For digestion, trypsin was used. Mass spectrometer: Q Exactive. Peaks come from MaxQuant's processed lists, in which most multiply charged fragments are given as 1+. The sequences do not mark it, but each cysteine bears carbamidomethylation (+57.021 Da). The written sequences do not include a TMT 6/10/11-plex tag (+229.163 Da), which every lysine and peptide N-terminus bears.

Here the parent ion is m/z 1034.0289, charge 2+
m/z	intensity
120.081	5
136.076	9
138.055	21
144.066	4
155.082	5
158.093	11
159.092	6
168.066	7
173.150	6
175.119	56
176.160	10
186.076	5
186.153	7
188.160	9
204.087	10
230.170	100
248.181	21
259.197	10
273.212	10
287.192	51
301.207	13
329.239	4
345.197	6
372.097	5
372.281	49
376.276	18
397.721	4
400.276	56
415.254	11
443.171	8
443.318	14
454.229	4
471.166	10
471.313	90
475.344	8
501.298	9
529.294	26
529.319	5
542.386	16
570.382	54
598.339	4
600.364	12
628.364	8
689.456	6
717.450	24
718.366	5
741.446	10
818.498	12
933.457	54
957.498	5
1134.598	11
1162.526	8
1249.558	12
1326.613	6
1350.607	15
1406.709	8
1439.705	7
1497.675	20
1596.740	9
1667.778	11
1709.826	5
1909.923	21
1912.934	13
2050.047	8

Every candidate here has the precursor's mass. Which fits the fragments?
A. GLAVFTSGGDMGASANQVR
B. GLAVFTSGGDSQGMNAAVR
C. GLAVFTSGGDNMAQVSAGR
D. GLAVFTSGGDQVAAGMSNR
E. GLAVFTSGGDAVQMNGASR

Choice B, GLAVFTSGGDSQGMNAAVR.

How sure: secure
Matched peaks: imm(F) (120.08), y1-NH3 (158.09), y1 (175.12), whole tag (230.17), a1 (259.20), b1 (287.19), a2 (372.28), b2 (400.28), a3 (443.32), b3 (471.31), a4 (542.39), b4 (570.38), a5 (689.46), b5 (717.45), y7 (718.37), b6 (818.50), y9 (933.46), b10 (1134.60), y12 (1162.53), y13 (1249.56), y14 (1350.61), b13 (1406.71), y15 (1497.68), y16 (1596.74), y17 (1667.78)